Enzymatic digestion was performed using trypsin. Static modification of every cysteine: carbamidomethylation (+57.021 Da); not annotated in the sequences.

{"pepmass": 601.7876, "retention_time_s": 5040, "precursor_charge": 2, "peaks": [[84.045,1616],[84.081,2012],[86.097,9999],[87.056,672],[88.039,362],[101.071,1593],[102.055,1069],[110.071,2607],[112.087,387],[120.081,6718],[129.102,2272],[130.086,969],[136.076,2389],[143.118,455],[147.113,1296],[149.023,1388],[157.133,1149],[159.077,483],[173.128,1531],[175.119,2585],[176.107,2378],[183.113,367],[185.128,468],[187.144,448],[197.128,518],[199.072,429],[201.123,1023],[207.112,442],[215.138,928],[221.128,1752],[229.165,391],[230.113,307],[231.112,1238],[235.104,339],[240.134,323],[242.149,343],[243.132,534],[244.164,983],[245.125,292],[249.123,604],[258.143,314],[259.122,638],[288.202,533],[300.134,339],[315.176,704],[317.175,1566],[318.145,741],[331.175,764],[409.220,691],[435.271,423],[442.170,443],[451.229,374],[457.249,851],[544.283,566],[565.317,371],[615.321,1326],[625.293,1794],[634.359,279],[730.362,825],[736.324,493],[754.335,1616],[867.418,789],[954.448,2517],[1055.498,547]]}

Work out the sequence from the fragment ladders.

In neutral form, the 2+ precursor at m/z 601.7876 has a mass of 1201.561 Da.

Starting from water plus a proton (19.018), the y series reads from the C-terminus:
y1 175.119: +156.101 = R
y3 409.220: +234.101 = possibly A + Y, or F + S, or H + P
y5 625.293: +216.073 = possibly D + T, or E + S
y6 754.335: +129.042 = E
y7 867.418: +113.083 = L/I
y8 954.448: +87.030 = S
y9 1055.498: +101.050 = T
Taking the last y ion from MH+ leaves 147.07 = F

So far the sequence reads FTSLE<216.073><234.101>R, with masses in place of the unread parts. L stands for leucine or isoleucine, which have the same mass.

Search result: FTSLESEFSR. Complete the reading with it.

The gap of 216.073 is SE, calculated 216.075.
The gap of 234.101 is FS, calculated 234.100.
Calculated mass 1201.562 Da; observed 1201.561 Da.

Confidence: very strong
Labelled peaks: 86.097 is Imm-L/I, 120.081 is Imm-F, 175.119 is y1, 954.448 is y8, 625.293 is y5, 221.128 is a2, 84.045 is Imm-E-H2O, 754.335 is y6, 173.128 is internal SL-CO, 231.112 is b2-H2O, 102.055 is Imm-E, 201.123 is internal SL, 215.138 is internal LE-CO, 867.418 is y7, 318.145 is b3-H2O, 409.220 is y3, 249.123 is b2, 1055.498 is y9, 243.132 is internal LE, 736.324 is y6-H2O, 112.087 is Imm-R-NH3, 183.113 is internal SL-H2O, 245.125 is y2-NH3